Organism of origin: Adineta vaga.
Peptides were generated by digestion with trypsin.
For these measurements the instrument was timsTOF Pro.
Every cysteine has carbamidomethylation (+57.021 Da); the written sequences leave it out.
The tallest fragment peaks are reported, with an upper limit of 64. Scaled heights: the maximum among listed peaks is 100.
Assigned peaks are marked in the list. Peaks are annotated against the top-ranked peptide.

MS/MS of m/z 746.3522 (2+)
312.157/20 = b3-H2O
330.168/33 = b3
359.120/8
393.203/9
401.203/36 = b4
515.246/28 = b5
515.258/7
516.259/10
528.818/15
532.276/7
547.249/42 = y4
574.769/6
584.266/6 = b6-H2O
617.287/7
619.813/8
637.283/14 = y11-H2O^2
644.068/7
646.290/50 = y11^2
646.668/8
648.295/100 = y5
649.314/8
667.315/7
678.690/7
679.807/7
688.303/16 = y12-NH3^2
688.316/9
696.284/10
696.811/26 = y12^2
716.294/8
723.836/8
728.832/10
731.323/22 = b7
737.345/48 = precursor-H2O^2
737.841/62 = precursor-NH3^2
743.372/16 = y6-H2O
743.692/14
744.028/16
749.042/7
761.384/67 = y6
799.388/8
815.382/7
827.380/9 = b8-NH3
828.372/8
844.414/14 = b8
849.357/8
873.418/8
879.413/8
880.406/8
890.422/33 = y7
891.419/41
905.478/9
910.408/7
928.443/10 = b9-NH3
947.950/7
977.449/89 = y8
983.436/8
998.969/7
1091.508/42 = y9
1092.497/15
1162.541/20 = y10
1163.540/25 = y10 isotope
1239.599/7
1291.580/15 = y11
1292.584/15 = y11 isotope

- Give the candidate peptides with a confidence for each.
  VTEANSELTNEER [near certain]

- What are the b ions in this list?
  b3, b4, b5, b7 and b8.

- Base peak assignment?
  m/z 648.295: y5, the last 5 residues (TNEER), charge 1+.

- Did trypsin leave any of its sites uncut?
  There are none.